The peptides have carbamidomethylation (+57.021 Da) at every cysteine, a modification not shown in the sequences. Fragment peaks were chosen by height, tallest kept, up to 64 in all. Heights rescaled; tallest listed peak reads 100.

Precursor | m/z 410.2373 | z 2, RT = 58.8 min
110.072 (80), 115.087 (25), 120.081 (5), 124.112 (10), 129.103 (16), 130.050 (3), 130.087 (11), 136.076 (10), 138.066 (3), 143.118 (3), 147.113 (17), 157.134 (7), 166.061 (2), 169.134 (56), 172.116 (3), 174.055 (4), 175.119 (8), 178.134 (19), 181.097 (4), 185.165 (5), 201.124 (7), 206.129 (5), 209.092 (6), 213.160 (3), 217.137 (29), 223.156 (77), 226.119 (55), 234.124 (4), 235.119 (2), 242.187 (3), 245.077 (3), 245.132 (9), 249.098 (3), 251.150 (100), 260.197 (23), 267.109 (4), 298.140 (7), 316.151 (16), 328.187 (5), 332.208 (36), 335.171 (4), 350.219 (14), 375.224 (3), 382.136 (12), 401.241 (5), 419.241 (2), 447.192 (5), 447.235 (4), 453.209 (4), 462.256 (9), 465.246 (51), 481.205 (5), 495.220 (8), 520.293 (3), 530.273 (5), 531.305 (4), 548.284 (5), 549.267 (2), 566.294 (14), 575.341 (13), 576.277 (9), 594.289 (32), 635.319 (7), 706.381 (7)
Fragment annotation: y1+ at 147.11, y2+ at 260.20, y3+ at 375.22, y4+ at 462.26, y5+ at 575.34, y6+ at 706.38, b2+ at 245.13, y1-H2O+ at 129.10, y1-NH3+ at 130.09, y2-H2O+ at 242.19, a2+ at 217.14
Best hit: LMISDIK
How sure: good
Modifications: none
Elemental formula: C36H66N8O11S
Mass error: +3.5 ppm
Explained intensity: 15%
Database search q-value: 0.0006
Species: Mus musculus
Precursor neutral mass: 818.460 Da

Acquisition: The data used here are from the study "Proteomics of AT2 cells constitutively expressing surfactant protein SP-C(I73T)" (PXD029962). The biological source of the sample is Mus musculus. Recorded for this sample: strain: C57BL/6J; material: isolated lung alveolar type 2 cells; genotype: Sftpc I73T knock-in (I73T/CreERT). Digestion protease: trypsin. Spectra from Q Exactive HF, fragmentation method HCD.